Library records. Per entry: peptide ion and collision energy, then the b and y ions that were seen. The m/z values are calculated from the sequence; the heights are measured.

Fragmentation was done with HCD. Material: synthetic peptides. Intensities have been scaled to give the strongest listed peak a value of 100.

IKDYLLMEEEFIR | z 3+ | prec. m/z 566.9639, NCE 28
175.119,23 = y1
218.139,2 = y3²⁺
242.186,4 = b2
288.203,16 = y2
317.184,2 = b5²⁺
357.213,5 = b3
373.726,4 = b6²⁺
411.703,3 = y6²⁺
435.271,36 = y3
439.246,3 = b7²⁺
477.223,17 = y7²⁺
503.768,2 = b8²⁺
520.277,11 = b4
533.766,2 = y8²⁺
564.314,48 = y4
568.289,2 = b9²⁺
633.361,51 = b5
693.357,84 = y5
746.445,69 = b6
793.400,6 = y12²⁺
822.399,100 = y6
877.485,19 = b7
953.440,52 = y7
1006.528,7 = b8
1066.524,5 = y8
1135.570,3 = b9

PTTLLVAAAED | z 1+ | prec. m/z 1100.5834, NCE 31
199.108,6 = b2
300.155,34 = b3
413.239,100 = b4
526.324,97 = b5
625.392,54 = b6
696.429,36 = b7
767.466,28 = b8
838.503,9 = b9

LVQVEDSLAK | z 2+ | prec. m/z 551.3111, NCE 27
147.113,7 = y1
213.160,44 = b2
218.150,8 = y2
331.234,3 = y3
331.671,2 = y6²⁺
341.218,27 = b3
418.266,12 = y4
440.287,3 = b4
445.235,23 = y8²⁺
494.769,9 = y9²⁺
533.293,16 = y5
662.336,43 = y6
761.404,64 = y7
889.463,100 = y8
988.531,9 = y9